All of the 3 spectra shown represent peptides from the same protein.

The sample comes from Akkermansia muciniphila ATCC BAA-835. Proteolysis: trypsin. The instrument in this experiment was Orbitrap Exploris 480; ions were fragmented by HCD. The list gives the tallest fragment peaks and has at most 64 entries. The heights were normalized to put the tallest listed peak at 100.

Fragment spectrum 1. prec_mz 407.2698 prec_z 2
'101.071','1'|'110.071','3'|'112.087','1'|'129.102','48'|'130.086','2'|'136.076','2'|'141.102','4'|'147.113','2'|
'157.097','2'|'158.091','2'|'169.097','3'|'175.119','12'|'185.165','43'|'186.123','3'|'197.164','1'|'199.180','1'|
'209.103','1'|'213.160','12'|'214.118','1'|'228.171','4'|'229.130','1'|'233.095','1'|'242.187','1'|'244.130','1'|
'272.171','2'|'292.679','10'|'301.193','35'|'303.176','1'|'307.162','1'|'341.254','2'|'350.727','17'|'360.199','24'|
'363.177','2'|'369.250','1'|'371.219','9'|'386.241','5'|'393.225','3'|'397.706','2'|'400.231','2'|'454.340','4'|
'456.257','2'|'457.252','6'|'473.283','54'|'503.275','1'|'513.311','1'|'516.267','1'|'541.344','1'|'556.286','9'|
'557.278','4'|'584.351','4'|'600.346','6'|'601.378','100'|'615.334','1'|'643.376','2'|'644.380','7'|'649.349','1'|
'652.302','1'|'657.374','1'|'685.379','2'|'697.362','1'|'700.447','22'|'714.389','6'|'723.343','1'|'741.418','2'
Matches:
- IVKLGQR (confidence 99%)
Assigned peaks:
175.119 y1+
303.176 y2+
360.199 y3+
473.283 y4+
601.378 y5+
301.193 y5++
700.447 y6+
350.727 y6++
213.160 b2+
341.254 b3+
454.340 b4+
158.091 y1-NH3+
456.257 y4-NH3+
584.351 y5-NH3+
292.679 y5-NH3++
185.165 a2+
228.171 internal-VK
242.187 internal-KL
101.071 immonium Q
112.087 immonium R-NH3

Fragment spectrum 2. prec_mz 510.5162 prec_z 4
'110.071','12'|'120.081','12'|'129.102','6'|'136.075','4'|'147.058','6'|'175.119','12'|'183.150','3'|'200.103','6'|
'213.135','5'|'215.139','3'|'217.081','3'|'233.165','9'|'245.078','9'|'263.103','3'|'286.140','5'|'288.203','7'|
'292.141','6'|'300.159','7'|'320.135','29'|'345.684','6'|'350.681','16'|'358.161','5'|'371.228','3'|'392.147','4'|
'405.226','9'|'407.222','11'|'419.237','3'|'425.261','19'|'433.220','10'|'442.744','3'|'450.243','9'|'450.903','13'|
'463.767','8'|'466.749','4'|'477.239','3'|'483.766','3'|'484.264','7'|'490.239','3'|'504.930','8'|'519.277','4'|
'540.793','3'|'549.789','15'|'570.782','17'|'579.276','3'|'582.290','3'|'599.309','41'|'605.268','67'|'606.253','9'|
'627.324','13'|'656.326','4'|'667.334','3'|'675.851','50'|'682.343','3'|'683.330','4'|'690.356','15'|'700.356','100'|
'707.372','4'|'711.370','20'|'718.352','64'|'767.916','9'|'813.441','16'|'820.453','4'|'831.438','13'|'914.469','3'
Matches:
- LFDEIAPLCAERKGGYTR (confidence 99%)
Assigned peaks:
175.119 y1+
419.237 y7++
519.277 y9++
570.782 y10++
627.324 y11++
675.851 y12++
450.903 y12+++
711.370 y13++
767.916 y14++
667.334 y12-NH3++
233.165 a2+
358.161 internal-DEI
392.147 internal-FDE
120.081 immonium F
136.075 immonium Y

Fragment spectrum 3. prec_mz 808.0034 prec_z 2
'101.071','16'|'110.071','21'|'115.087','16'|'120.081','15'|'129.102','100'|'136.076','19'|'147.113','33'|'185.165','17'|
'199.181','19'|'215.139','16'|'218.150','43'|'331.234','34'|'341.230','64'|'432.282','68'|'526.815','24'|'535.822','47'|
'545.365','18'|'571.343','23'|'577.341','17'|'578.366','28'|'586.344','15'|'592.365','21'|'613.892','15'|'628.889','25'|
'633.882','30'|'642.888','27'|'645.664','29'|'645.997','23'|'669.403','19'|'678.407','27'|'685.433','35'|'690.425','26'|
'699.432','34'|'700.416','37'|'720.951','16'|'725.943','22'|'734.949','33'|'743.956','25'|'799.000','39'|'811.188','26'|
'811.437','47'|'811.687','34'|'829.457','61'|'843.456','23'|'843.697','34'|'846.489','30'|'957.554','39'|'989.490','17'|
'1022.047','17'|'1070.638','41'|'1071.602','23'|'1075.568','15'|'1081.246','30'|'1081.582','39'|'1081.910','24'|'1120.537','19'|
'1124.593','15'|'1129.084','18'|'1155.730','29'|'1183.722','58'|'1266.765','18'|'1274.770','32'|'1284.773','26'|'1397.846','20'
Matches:
- ALRPYVEKLITLAK (confidence 99%)
Assigned peaks:
147.113 y1+
218.150 y2+
331.234 y3+
432.282 y4+
545.365 y5+
1274.770 y11+
341.230 b3+
700.416 b6+
829.457 b7+
957.554 b8+
1070.638 b9+
535.822 b9++
1183.722 b10+
592.365 b10++
1284.773 b11+
642.888 b11++
1397.846 b12+
699.432 b12++
734.949 b13++
129.102 y1-H2O+
628.889 y11-H2O++
526.815 b9-H2O++
1266.765 b11-H2O+
633.882 b11-H2O++
690.425 b12-H2O++
725.943 b13-H2O++
1155.730 a10+
799.000 parent-H2O++
215.139 internal-IT
136.076 immonium Y

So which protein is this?
Large ribosomal subunit protein bL17 (rplQ, B2UL54).

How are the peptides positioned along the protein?
ALRPYVEKLITLAK (43-56), LFDEIAPLCAERKGGYTR (79-96), IVKLGQR (97-103).

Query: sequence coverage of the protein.
Coverage 29% (39/136 residues).